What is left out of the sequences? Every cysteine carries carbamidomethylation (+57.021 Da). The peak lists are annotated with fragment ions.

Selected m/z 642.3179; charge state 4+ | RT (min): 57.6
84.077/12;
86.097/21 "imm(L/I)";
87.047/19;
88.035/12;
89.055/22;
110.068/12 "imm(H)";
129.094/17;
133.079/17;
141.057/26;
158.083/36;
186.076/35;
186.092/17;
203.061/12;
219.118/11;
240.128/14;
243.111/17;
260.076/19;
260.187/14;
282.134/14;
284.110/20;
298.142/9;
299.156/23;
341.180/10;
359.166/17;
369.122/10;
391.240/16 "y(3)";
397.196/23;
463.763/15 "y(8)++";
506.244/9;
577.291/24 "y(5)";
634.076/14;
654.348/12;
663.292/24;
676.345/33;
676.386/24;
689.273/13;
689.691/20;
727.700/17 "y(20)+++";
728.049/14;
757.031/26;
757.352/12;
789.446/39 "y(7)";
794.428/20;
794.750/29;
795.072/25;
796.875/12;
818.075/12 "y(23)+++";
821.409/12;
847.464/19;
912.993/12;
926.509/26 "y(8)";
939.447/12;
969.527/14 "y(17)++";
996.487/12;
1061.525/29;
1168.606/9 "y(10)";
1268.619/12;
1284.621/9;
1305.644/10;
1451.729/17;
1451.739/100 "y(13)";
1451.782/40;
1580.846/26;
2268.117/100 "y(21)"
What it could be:
1) NALSDGANMLKPGELEHLVADMLK 90%
Modified residues: none; Formula: C110H184N30O36S2; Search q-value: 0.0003; From protein: 2-dehydro-3-deoxyphosphooctonate aldolase (kdsA, A0A1Q9JAI4); Location: 248-271; Measured neutral mass: 2565.242 Da; Order not fixed by the main ion series: A2-L3, D5-A7, N8-K11, P12-E14, L15-E16, L18-V19, A20-D21, M22-K24

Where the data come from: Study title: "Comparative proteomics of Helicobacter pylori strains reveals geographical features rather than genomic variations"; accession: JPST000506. Sample conditions: organism: Helicobacter pylori. The digestion used trypsin.